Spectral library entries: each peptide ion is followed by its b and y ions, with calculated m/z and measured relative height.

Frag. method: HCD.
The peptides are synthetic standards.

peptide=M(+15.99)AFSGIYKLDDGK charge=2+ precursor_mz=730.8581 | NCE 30
(147.113,11%) = y1
(204.134,67%) = y2
(219.080,92%) = b2
(319.161,43%) = y3
(366.148,81%) = b3
(434.188,26%) = y4
(453.180,9%) = b4
(504.772,5%) = y9++
(510.202,7%) = b5
(514.268,1%) = b9++
(547.272,33%) = y5
(548.288,22%) = y10++
(621.822,46%) = y11++
(623.286,8%) = b6
(657.340,15%) = y12++
(675.367,31%) = y6
(786.349,5%) = b7
(838.430,65%) = y7
(914.444,2%) = b8
(951.515,15%) = y8
(1008.536,59%) = y9
(1027.528,5%) = b9
(1095.568,100%) = y10
(1142.555,10%) = b10
(1242.636,57%) = y11
(1257.582,17%) = b11
(1313.674,10%) = y12

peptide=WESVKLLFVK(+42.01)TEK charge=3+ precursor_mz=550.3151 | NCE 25
(147.113,4%) = y1
(316.129,19%) = b2
(323.692,6%) = y5++
(377.203,5%) = y3
(397.226,12%) = y6++
(428.750,2%) = b7++
(453.768,4%) = y7++
(502.284,1%) = b8++
(547.309,15%) = y4
(574.358,9%) = y9++
(623.892,7%) = y10++
(646.377,22%) = y5
(667.408,100%) = y11++
(731.929,68%) = y12++
(743.409,2%) = b6
(793.445,34%) = y6
(856.493,4%) = b7
(906.529,13%) = y7
(1003.561,2%) = b8
(1019.614,9%) = y8

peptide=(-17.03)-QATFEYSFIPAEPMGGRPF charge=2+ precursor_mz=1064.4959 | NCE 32
(263.139,4%) = y2
(284.124,3%) = b3
(431.193,26%) = b4
(533.283,2%) = y5
(560.235,47%) = b5
(723.298,11%) = b6
(761.376,28%) = y7
(810.330,4%) = b7
(890.419,3%) = y8
(961.456,1%) = y9
(1058.509,100%) = y10
(1171.593,10%) = y11
(1318.661,4%) = y12
(1405.693,6%) = y13
(1568.757,2%) = y14

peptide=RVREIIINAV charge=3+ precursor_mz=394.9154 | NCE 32
(118.086,24%) = y1
(189.123,11%) = y2
(206.643,2%) = b3++
(271.164,18%) = b4++
(327.706,24%) = b5++
(384.248,68%) = b6++
(440.790,37%) = b7++
(497.811,100%) = b8++
(533.330,6%) = b9++
(654.405,3%) = b5
(767.489,6%) = b6
(880.573,3%) = b7
(994.616,4%) = b8

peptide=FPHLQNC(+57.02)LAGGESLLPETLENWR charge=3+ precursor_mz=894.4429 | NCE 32
(175.119,6%) = y1
(361.198,3%) = y2
(449.205,1%) = b7++
(475.241,6%) = y3
(505.747,2%) = b8++
(522.759,15%) = y8++
(541.266,2%) = b9++
(569.777,2%) = b10++
(579.301,2%) = y9++
(598.287,2%) = b11++
(604.284,6%) = y4
(623.330,3%) = b5
(662.809,3%) = b12++
(706.325,4%) = b13++
(717.368,6%) = y5
(737.373,2%) = b6
(818.416,16%) = y6
(819.409,6%) = b15++
(897.404,4%) = b7
(947.458,8%) = y7
(1010.488,6%) = b8
(1044.511,100%) = y8
(1081.525,12%) = b9
(1138.546,4%) = b10
(1150.571,1%) = y20++
(1157.595,12%) = y9
(1195.568,3%) = b11
(1270.679,3%) = y10
(1324.610,2%) = b12
(1357.711,2%) = y11
(1411.642,3%) = b13
(1524.726,2%) = b14
(1637.810,3%) = b15